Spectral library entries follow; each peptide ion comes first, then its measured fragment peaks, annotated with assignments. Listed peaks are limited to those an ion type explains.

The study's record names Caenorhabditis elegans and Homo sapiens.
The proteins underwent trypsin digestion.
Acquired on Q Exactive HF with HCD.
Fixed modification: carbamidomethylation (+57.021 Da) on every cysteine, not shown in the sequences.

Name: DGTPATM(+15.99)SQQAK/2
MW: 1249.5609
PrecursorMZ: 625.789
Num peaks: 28
101.0714 9 imm. Q
129.1025 30 y1-H2O
130.0864 16 y1-NH3
131.0817 10 internal GT-CO
141.1022 31 internal PA-CO
147.1128 36 y1
159.0762 10 internal GT
169.0971 34 internal PA
173.0557 19 b2
218.1500 18 y2
246.1078 17 a3
252.1346 11 internal TPA-H2O
256.0923 10 b3-H2O
270.1435 11 internal TPA
274.1025 20 b3
346.2084 7 y3
457.2414 23 y4-NH3
480.2353 35 y9-H2O^2
489.2395 100 y9^2
530.7584 6 y10-H2O^2
561.2998 15 y5
644.3353 10 y6-CH4SO
708.3399 11 y6
745.3876 22 y7-CH4SO
809.3826 28 y7
880.4210 23 y8
913.4751 27 y9-CH4SO
977.4728 30 y9
ID confidence: 0.99

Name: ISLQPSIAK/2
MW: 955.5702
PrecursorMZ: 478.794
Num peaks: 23
70.0658 9 imm. P
84.0451 6 imm. Q-NH3
84.0815 15 imm. K-NH3
86.0971 100 imm. L/I
101.0715 10 imm. Q
129.1026 12 y1-H2O
130.0866 5 y1-NH3
147.1131 10 y1
167.0814 3 internal PS-H2O
173.1286 20 a2
183.1133 4 b2-H2O
185.0920 5 internal PS
201.1237 16 b2
218.1507 7 y2
242.1503 6 internal LQ
296.1958 4 b3-H2O
331.2330 4 y3
369.2122 5 internal PSIA
515.3195 28 y5
625.3646 4 y6-H2O
626.3523 7 b6
756.4580 4 y7
843.4987 8 y8
ID confidence: 0.99